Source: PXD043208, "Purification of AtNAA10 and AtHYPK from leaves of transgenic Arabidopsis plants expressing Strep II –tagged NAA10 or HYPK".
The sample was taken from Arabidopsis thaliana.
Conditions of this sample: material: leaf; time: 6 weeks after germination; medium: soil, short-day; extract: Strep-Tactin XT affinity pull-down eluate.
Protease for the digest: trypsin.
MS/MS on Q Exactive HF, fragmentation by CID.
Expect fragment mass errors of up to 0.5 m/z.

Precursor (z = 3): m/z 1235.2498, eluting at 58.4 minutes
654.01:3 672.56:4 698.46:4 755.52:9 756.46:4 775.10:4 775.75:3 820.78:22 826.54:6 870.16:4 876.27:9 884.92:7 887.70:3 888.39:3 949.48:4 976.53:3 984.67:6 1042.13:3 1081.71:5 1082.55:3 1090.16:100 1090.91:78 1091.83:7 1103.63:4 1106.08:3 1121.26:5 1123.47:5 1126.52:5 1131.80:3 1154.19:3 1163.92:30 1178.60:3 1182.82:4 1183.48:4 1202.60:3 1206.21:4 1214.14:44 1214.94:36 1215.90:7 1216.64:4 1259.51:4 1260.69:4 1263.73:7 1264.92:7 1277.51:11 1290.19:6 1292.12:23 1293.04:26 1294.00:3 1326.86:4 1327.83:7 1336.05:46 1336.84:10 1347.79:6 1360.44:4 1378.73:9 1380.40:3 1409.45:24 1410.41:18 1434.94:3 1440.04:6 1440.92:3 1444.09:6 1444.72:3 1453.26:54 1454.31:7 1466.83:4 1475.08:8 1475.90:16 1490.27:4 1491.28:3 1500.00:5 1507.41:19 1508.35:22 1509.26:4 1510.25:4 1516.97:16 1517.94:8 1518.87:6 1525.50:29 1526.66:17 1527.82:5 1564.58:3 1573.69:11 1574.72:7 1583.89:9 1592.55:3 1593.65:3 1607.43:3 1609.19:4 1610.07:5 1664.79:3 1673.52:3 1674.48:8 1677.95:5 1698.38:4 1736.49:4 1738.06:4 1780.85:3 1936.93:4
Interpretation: SAAEEALQSFSGVTM[+15.9949]PNAEQPFRLNWASFSTGEK
Posterior probability: 99%
Not ruled out: none in contention
Intensity explained: 42%; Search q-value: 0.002; Observed mass: 3702.728 Da; Order not shown by the fragments: S1-A3, E5-A6, Q8-S9, P16-N17, A18-E19, P21-L24, N25-W26, S28-K34
Matched peaks:
755.52 y7+
756.46 y7+ 13C
820.78 y14++
826.54 y8+
984.67 y17++
1090.16 y19++
1126.52 y10+
1163.92 y20++
1178.60 b12+
1214.14 y21++
1263.73 y22++
1277.51 b13+
1292.12 y23++
1336.05 y24++
1378.73 b14+
1409.45 y25++
1516.97 y27++
1525.50 b15+
1526.66 b15+ 13C
1573.69 y28++
1673.52 y30++
1738.06 y31++
1936.93 b19+